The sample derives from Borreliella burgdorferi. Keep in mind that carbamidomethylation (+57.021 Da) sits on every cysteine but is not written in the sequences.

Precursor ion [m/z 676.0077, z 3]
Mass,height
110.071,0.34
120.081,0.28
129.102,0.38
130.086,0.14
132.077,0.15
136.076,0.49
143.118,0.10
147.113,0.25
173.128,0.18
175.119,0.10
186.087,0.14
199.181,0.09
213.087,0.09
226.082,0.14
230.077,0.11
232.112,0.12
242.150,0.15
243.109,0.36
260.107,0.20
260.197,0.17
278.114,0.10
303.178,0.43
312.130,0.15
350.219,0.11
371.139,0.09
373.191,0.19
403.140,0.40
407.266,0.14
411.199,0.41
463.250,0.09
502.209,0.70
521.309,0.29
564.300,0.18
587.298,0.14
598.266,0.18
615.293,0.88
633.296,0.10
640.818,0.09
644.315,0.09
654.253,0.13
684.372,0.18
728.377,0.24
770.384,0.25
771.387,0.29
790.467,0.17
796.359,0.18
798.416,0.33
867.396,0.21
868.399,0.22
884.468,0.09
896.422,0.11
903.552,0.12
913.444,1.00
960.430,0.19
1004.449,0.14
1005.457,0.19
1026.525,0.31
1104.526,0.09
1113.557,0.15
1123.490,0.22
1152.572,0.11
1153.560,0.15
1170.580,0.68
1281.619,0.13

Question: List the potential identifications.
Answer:
  NQCVLIQGSIDNYNFLK, very strong

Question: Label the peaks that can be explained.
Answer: [(120.081, "imm F"), (129.102, "y1-18"), (130.086, "y1-17"), (136.076, "imm Y"), (147.113, "y1"), (186.087, "int. QG"), (226.082, "b2-17"), (230.077, "int. DN"), (232.112, "int. CV-28"), (242.150, "int. IQ"), (243.109, "b2"), (260.107, "int. CV"), (260.197, "y2"), (278.114, "int. NY"), (373.191, "int. CVL"), (403.140, "b3"), (407.266, "y3"), (502.209, "b4"), (521.309, "y4"), (587.298, "a5"), (598.266, "b5-17"), (615.293, "b5"), (640.818, "y11-18^2"), (684.372, "y5"), (728.377, "b6"), (798.416, "y6"), (1026.525, "y8"), (1152.572, "y10-18"), (1153.560, "y10-17"), (1170.580, "y10"), (1281.619, "y11-17")]

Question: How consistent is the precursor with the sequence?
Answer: Theoretical m/z = 676.0069, thus error = +1.1 ppm.